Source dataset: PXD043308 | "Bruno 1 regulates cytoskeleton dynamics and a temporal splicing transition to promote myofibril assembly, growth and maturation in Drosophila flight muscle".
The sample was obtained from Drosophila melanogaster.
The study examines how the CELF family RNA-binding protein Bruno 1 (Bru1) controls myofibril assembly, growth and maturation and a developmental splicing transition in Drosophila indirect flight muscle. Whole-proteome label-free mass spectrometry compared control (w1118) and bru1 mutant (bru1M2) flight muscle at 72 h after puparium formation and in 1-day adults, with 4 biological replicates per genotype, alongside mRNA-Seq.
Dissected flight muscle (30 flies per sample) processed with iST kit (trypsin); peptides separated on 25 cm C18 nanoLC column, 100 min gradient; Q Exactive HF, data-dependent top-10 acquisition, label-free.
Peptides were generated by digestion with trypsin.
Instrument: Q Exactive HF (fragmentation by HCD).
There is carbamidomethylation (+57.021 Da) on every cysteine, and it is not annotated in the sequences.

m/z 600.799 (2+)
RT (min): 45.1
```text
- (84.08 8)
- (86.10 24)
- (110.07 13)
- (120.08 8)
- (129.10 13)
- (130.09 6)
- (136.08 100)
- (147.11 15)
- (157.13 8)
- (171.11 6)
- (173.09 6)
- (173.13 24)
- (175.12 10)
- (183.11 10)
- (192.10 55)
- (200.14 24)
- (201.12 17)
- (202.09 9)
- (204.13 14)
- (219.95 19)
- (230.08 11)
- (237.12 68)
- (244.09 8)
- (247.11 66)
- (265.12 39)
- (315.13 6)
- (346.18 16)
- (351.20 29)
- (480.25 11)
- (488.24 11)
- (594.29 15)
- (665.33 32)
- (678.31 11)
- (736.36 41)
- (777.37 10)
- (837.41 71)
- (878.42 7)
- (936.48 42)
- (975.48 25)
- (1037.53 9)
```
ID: YTVTAANEFGK
Match confidence: high, 99%
Other possibilities: n/a
Theoretical neutral mass: 1199.5823 Da; Bond coverage: 10 of 10; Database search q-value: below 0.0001; Species: Drosophila melanogaster; Measured neutral mass: 1199.583 Da
Peak identities: 136.08 immonium Y, 837.41 y8, 237.12 a2, 247.11 b2-18, 936.48 y9, 736.36 y7, 265.12 b2, 665.33 y6, 351.20 y3, 173.13 internal TV-28, 201.12 internal TV, 346.18 b3-18, 594.29 y5, 147.11 y1, 204.13 y2, 129.10 y1-18, 480.25 y4, 183.11 internal TV-18, 1037.53 y10, 120.08 immonium F, 244.09 internal NE, 84.08 immonium K-17, 130.09 y1-17, 315.13 internal ANE, 173.09 internal TA